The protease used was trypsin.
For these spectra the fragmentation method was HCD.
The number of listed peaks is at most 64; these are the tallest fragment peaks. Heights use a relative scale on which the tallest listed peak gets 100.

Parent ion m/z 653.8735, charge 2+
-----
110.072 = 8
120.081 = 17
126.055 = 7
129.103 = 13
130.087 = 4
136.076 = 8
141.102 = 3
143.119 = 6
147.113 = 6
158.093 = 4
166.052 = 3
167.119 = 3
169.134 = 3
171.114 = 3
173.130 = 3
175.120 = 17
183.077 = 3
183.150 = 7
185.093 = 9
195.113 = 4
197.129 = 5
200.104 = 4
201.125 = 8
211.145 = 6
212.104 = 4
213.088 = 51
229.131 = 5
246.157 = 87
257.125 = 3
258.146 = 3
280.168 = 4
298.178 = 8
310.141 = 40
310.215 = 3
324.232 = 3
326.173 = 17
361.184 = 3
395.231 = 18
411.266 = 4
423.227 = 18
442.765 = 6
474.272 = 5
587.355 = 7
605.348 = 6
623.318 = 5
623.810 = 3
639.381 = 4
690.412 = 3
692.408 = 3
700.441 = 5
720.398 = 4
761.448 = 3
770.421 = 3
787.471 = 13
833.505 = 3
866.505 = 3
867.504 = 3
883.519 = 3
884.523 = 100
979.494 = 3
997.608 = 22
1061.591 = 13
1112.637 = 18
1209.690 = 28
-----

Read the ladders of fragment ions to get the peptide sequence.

With a charge of 2+, the precursor at m/z 653.8735 amounts to 1305.732 Da as a neutral molecule.

Beginning at water plus a proton (19.018), read the y ions from the C-terminus:
y1 175.120: +156.102 = R
y2 246.157: +71.037 = A
y3 361.184: +115.027 = D
y4 474.272: +113.088 = L/I
y5 587.355: +113.083 = L/I
y6 700.441: +113.086 = L/I
y7 787.471: +87.030 = S
y8 884.523: +97.052 = P
y9 997.608: +113.085 = L/I
y10 1112.637: +115.029 = D
y11 1209.690: +97.053 = P
Gap between the last y ion and the whole peptide (MH+): 97.05 = P

The b-ion series, read from the N-terminus, with a start of 1.007 (one proton):
b2 195.113: +194.106 = a gap consistent with P + P
b3 310.141: +115.028 = D
b4 423.227: +113.086 = L/I
b? 720.398: +297.171 = a gap that this step does not resolve
b? 1061.591: +341.193 = a gap that this step does not resolve
The whole peptide (MH+ - H2O) lies 227.14 above the last b ion, matching a gap, perhaps A + R, or L/I + N, or Q + V

The spectrum matches PPDLPSLLLDAR, whose calculated mass is 1305.729 Da. The ladders do not distinguish L from I.

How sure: almost certain
Explained peaks:
* 158.093 = y1-17
* 167.119 = a2
* 173.130 = internal SL-28
* 175.120 = y1
* 183.150 = internal LP-28
* 185.093 = internal PS
* 195.113 = b2
* 201.125 = internal SL
* 211.145 = internal LP
* 213.088 = internal PD
* 229.131 = y2-17
* 246.157 = y2
* 280.168 = internal LPS-18
* 298.178 = internal LPS
* 310.141 = b3
* 326.173 = internal PDL
* 361.184 = y3
* 395.231 = a4
* 423.227 = b4
* 442.765 = y8^2
* 474.272 = y4
* 587.355 = y5
* 605.348 = y11^2
* 700.441 = y6
* 720.398 = b7
* 787.471 = y7
* 866.505 = y8-18
* 867.504 = y8-17
* 884.523 = y8
* 997.608 = y9
* 1061.591 = b10
* 1112.637 = y10
* 1209.690 = y11